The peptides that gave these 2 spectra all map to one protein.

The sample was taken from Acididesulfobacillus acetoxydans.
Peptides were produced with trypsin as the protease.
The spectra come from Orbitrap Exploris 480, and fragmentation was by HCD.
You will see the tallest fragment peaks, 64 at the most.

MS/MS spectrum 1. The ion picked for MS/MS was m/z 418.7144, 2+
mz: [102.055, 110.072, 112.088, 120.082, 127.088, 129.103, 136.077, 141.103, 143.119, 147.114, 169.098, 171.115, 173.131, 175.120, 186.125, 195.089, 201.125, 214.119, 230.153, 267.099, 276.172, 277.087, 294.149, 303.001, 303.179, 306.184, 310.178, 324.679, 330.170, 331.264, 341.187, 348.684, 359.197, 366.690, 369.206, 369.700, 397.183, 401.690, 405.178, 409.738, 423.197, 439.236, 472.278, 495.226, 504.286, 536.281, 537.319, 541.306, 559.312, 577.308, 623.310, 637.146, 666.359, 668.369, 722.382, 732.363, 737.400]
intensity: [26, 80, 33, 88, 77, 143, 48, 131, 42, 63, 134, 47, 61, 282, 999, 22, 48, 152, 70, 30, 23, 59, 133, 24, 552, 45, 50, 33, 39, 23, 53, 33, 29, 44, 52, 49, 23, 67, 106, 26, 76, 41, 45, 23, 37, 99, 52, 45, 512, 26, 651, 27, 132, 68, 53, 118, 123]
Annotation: 147.114 (y1) | 294.149 (y2) | 423.197 (y3) | 536.281 (y4) | 623.310 (y5) | 722.382 (y6) | 214.119 (b2) | 129.103 (y1-H2O) | 230.153 (y2-CH4SO) | 359.197 (y3-CH4SO) | 405.178 (y3-H2O) | 472.278 (y4-CH4SO) | 559.312 (y5-CH4SO) | 186.125 (a2) | 330.170 (internal-SLE) | 102.055 (immonium E)
Candidate peptides:
* NVSLEM[+15.9949]K: almost certain

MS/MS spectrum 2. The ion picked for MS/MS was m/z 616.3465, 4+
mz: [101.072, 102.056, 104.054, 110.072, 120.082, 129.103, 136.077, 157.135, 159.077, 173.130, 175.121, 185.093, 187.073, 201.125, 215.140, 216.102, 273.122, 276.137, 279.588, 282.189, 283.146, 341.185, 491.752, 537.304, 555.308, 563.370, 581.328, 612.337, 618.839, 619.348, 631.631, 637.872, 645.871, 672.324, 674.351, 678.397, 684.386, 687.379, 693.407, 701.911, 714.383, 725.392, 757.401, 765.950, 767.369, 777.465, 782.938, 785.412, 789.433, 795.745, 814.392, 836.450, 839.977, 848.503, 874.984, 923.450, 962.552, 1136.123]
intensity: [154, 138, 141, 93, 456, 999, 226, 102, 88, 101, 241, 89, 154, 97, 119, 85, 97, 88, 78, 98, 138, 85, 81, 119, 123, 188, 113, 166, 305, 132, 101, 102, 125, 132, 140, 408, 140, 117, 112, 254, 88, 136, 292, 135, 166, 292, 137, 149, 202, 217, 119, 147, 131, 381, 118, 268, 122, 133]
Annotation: 175.121 (y1) | 563.370 (y4) | 282.189 (y4²⁺) | 678.397 (y5) | 962.552 (y8) | 581.328 (y10²⁺) | 637.872 (y11²⁺) | 701.911 (y12²⁺) | 765.950 (y13²⁺) | 672.324 (b6) | 785.412 (b7) | 836.450 (b15²⁺) | 693.407 (y12-NH3²⁺) | 1136.123 (b20-NH3²⁺) | 101.072 (immonium Q) | 102.056 (immonium E) | 120.082 (immonium F)
Candidate peptides:
* KLGDEELFQKLAQGNIDLFKR: almost certain

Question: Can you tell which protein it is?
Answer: 4Fe-4S ferredoxin-type, iron-sulphur binding domain protein (DEACI_0458, A0A8S0W6G6).

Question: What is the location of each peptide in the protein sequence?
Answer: NVSLEMK (6-12), KLGDEELFQKLAQGNIDLFKR (198-218).

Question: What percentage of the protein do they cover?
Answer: Coverage 7% (28/390 residues).